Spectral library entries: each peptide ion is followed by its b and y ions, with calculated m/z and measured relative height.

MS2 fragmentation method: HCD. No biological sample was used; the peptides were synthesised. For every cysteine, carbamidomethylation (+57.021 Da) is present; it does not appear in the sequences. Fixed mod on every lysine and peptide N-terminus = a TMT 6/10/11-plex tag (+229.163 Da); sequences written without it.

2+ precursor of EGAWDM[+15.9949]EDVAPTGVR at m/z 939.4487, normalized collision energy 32
-----
175.119: 33 [y(1)+]
331.209: 22 [y(3)+]
359.213: 44 [b(1)+]
416.234: 11 [b(2)+]
487.271: 33 [b(3)+]
529.309: 33 [y(5)+]
600.346: 22 [y(6)+]
673.351: 22 [b(4)+]
699.415: 100 [y(7)+]
788.378: 89 [b(5)+]
814.442: 22 [y(8)+]
1090.520: 22 [y(10)+]
1179.483: 33 [b(8)+]
1349.588: 11 [b(10)+]
-----

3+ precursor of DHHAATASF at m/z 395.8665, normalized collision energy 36
-----
166.086: 49 [y(1)+]
241.632: 2 [b(2)++]
253.118: 6 [y(2)+]
310.161: 68 [b(3)++]
345.197: 33 [b(1)+]
345.680: 44 [b(4)++]
381.198: 17 [b(5)++]
431.722: 2 [b(6)++]
482.256: 100 [b(2)+]
619.315: 10 [b(3)+]
690.352: 4 [b(4)+]
761.389: 1 [b(5)+]
-----

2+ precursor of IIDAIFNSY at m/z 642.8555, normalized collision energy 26
-----
182.081: 7 [y(1)+]
269.113: 16 [y(2)+]
343.254: 2 [b(1)+]
383.156: 5 [y(3)+]
456.338: 2 [b(2)+]
530.225: 3 [y(4)+]
571.365: 7 [b(3)+]
642.402: 30 [b(4)+]
755.486: 100 [b(5)+]
902.555: 45 [b(6)+]
1016.598: 21 [b(7)+]
1103.630: 3 [b(8)+]
-----